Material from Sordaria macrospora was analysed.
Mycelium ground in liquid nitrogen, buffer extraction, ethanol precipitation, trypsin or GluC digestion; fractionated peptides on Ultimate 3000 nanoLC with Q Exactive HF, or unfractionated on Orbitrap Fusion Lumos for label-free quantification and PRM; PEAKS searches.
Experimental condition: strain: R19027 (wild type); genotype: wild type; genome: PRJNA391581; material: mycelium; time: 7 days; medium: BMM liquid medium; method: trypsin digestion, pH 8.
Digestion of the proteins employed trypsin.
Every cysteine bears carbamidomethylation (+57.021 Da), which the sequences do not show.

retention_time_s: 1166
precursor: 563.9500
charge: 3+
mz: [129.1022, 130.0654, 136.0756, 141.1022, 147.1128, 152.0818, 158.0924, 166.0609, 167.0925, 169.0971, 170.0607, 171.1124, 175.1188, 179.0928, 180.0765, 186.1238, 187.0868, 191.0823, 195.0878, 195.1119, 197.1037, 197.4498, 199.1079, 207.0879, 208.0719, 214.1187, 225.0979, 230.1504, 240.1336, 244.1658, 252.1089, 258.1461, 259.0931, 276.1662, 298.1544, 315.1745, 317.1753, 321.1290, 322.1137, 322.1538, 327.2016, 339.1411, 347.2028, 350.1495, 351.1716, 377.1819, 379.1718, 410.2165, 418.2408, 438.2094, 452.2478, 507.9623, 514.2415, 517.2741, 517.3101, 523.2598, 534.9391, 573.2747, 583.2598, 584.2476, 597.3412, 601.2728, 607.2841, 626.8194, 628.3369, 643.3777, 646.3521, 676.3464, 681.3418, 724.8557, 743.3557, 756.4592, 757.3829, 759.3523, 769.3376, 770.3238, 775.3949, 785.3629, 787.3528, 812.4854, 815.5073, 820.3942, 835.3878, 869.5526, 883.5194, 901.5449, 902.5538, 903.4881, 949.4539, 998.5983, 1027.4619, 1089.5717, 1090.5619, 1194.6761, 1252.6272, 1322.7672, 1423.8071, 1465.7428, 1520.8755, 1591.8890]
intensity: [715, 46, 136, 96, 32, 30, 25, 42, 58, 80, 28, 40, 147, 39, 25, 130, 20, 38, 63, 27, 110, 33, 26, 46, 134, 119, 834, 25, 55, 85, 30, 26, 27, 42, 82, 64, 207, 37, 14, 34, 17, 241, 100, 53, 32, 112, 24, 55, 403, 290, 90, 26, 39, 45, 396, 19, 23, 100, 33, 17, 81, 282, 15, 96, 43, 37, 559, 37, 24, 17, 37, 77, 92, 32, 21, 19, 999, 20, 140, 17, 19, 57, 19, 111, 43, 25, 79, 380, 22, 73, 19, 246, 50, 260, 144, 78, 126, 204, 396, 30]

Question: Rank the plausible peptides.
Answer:
1. SHNVYWKEEVAATR 99%

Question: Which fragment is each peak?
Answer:
* 775.3949 = y7
* 225.0979 = b2
* 646.3521 = y6
* 418.2408 = y4
* 517.3101 = y5
* 903.4881 = y8
* 438.2094 = b4
* 601.2728 = b5
* 1089.5717 = y9
* 339.1411 = b3
* 1465.7428 = y12
* 175.1188 = y1
* 1252.6272 = y10
* 787.3528 = b6
* 136.0756 = Imm-Y
* 186.1238 = internal NV-CO
* 214.1187 = internal NV
* 377.1819 = internal NVY
* 197.1037 = a2
* 347.2028 = y3
* 573.2747 = a5
* 626.8194 = y10²⁺
* 757.3829 = y7-H2O
* 452.2478 = y8²⁺
* 410.2165 = a4
* 350.1495 = internal YW
* 207.0879 = b2-H2O
* 628.3369 = y6-H2O
* 276.1662 = y2
* 171.1124 = internal VA
* 514.2415 = internal HNVY
* 321.1290 = b3-H2O
* 322.1538 = internal YW-CO
* 583.2598 = b5-H2O
* 759.3523 = a6
* 252.1089 = internal HN
* 259.0931 = internal EE
* 158.0924 = y1-NH3
* 534.9391 = y13³⁺
* 769.3376 = b6-H2O
* 1027.4619 = b8-NH3
* 770.3238 = b6-NH3
* 724.8557 = y12-NH3²⁺
* 584.2476 = b5-NH3
* 607.2841 = internal YWKE
* 322.1137 = b3-NH3
Probably mixed in: KEILATGVAPK (2+, m/z 563.84): y1 147.1128, y2 244.1658, b2 258.1461, y7 643.3777, y8 756.4592, b8 812.4854, b9 883.5194